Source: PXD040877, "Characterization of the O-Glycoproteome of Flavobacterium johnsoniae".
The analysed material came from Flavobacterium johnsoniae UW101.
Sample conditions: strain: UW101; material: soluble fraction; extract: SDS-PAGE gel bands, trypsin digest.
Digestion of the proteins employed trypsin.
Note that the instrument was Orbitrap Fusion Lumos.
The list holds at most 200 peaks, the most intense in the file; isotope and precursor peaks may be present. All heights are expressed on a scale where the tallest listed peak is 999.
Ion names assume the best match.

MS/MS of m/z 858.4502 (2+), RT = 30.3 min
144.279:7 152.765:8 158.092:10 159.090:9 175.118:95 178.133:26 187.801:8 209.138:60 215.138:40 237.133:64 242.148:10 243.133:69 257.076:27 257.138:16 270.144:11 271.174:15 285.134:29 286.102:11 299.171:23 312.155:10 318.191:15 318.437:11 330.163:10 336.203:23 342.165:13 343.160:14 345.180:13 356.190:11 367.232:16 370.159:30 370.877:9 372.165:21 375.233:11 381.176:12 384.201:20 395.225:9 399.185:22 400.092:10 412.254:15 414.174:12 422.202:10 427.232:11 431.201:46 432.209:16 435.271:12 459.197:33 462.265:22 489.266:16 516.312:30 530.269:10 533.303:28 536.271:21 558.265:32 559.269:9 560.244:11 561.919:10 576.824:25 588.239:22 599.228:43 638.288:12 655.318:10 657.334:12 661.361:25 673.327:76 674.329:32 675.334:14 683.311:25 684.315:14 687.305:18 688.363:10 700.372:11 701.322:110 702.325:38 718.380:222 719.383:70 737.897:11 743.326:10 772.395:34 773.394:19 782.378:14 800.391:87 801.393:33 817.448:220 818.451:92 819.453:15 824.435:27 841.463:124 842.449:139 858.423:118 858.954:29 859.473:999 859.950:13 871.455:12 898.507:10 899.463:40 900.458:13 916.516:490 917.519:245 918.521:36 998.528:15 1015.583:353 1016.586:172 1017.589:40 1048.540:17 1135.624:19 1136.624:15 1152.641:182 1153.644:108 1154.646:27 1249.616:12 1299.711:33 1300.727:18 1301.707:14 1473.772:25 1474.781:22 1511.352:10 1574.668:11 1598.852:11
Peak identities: {"175.118": "y1 +R", "375.233": "y3 +SI", "462.265": "y4 +S", "533.303": "y5 +A", "661.361": "y6 +Q", "718.380": "y7 +G", "817.448": "y8 +V", "916.516": "y9 +V", "1015.583": "y10 +V", "1152.641": "y11 +H", "576.824": "y11++", "1299.711": "y12 +F", "1473.772": "y14 +SS", "243.133": "b2 +LE", "330.163": "b3 +S", "701.322": "b6 +SFH", "800.391": "b7 +V", "899.463": "b8 +V", "998.528": "b9 +V", "158.092": "y1-NH3", "271.174": "y2-NH3", "700.372": "y7-H2O", "898.507": "y9-H2O", "1135.624": "y11-NH3", "312.155": "b3-H2O", "399.185": "b4-H2O", "683.311": "b6-H2O", "782.378": "b7-H2O", "215.138": "a2", "673.327": "a6", "772.395": "a7", "209.138": "internal HV-CO", "237.133": "internal HV", "257.138": "internal FH-CO", "285.134": "internal FH", "336.203": "internal HVV", "356.190": "internal VGQA", "372.165": "internal SFH", "384.201": "internal FHV", "435.271": "internal HVVV", "459.197": "internal SSFH", "674.329": "a6 13C", "675.334": "a6 13C2", "684.315": "b6-H2O 13C", "702.325": "b6 13C", "719.383": "y7 13C", "773.394": "a7 13C", "801.393": "b7 13C", "818.451": "y8 13C", "819.453": "y8 13C2", "900.458": "b8 13C", "917.519": "y9 13C", "918.521": "y9 13C2", "1016.586": "y10 13C", "1017.589": "y10 13C2", "1136.624": "y11-NH3 13C", "1153.644": "y11 13C", "1154.646": "y11 13C2", "1474.781": "y14 13C"}
Top candidate: LESSFHVVVGQASSIR (very strong, 99%)
Modifications: none; Molecular formula: C75H122N22O24; Monoisotopic mass: 1714.9002 Da; Error: -8.4 ppm; Backbone bonds with an ion: 13 of 15; From protein: Cell division protein FtsA (ftsA, A5FIX0); Location: 153-168; Organism: Flavobacterium johnsoniae; Precursor neutral mass: 1714.886 Da; Residues whose order the peaks leave open: L1-E2, S14-I15